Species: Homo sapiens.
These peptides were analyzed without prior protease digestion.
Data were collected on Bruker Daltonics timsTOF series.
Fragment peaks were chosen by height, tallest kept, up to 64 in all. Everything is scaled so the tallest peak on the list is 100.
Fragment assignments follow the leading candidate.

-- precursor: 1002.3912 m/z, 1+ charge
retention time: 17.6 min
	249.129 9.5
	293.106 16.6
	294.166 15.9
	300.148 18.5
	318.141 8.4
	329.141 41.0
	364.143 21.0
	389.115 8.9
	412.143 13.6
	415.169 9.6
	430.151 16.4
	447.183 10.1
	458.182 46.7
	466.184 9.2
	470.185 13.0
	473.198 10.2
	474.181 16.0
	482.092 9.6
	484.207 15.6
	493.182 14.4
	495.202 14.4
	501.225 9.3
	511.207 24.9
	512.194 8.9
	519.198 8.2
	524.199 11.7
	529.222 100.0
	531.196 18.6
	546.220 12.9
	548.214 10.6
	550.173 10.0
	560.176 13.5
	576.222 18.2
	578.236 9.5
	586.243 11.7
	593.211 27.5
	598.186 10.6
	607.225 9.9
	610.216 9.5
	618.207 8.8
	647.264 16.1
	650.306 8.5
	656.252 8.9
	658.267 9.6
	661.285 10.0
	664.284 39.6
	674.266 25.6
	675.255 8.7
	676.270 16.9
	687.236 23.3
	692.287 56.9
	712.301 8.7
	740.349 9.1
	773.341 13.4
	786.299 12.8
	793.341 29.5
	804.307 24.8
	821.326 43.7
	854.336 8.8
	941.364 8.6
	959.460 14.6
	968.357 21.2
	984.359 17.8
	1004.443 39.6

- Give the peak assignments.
  529.22 [b5] | 692.29 [b6] | 458.18 [b4] | 821.33 [b7] | 329.14 [b3] | 664.28 [a6] | 793.34 [a7] | 674.27 [y5] | 511.21 [b5-H2O] | 804.31 [b7-NH3] | 364.14 [EAY internal] | 300.15 [VEA internal] | 984.36 [p-H2O] | 293.11 [y2-H2O] | 474.18 [y3] | 493.18 [EAYE internal] | 773.34 [y6] | 501.23 [a5] | 512.19 [b5-NH3] | 656.25 [y5-H2O] | 675.26 [b6-NH3]

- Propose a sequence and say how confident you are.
  NDVEAYEY
Confidence: almost certain

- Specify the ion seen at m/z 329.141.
  It is b3 at m/z 329.141: the first 3 residues (NDV), charge 1+.

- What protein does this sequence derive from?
  NEDD8 ultimate buster 1 (NUB1, Q9Y5A7), residues 355 to 362.

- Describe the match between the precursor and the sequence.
  The calculated m/z equals 1002.4051; accordingly, the error equals -13.8 ppm.